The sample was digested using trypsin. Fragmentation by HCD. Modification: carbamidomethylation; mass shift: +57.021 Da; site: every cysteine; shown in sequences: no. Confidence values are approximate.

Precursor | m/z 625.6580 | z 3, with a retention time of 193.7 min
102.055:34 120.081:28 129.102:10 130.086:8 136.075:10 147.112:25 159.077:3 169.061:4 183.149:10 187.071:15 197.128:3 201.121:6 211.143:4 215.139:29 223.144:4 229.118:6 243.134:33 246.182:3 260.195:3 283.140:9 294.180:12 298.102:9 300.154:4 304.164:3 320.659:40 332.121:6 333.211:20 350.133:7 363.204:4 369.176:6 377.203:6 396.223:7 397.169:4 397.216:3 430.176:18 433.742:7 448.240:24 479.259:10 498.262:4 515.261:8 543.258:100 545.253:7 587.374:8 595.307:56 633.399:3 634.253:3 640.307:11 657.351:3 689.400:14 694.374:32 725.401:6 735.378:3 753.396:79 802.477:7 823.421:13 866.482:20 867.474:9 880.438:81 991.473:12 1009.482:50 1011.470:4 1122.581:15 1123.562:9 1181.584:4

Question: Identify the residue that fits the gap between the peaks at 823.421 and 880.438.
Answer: The separation is 57.017, consistent with glycine (G) at residue mass 57.021.

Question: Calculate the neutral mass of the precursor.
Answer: Evaluating 3 × (m/z − 1.00728) gives 1873.952 Da.

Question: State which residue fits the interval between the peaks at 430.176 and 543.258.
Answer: A difference of 113.082 is observed; it matches leucine or isoleucine (L/I), residue mass 113.084.

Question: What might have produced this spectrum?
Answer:
1. M[+15.9949]PGQLPILEGEVFDSVK (0.99)

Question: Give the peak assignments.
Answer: [(147.112, "y1"), (246.182, "y2"), (333.211, "y3"), (448.240, "y4"), (595.307, "y5"), (694.374, "y6"), (823.421, "y7"), (880.438, "y8"), (1009.482, "y9"), (1122.581, "y10"), (430.176, "b4"), (543.258, "b5"), (640.307, "b6"), (753.396, "b7"), (866.482, "b8"), (1181.584, "b11"), (129.102, "y1-H2O"), (130.086, "y1-NH3"), (991.473, "y9-H2O"), (479.259, "b5-CH4SO"), (689.400, "b7-CH4SO"), (735.378, "b7-H2O"), (802.477, "b8-CH4SO"), (515.261, "a5"), (725.401, "a7"), (159.077, "int EG-CO"), (169.061, "int EG-H2O"), (183.149, "int LP-CO"), (187.071, "int EG"), (201.121, "int EV-CO"), (211.143, "int LP"), (215.139, "int LE-CO"), (229.118, "int EV"), (243.134, "int LE"), (283.140, "int PGQ"), (300.154, "int LEG"), (332.121, "int FDS-H2O"), (350.133, "int FDS"), (396.223, "int PGQL"), (102.055, "imm(E)"), (120.081, "imm(F)")]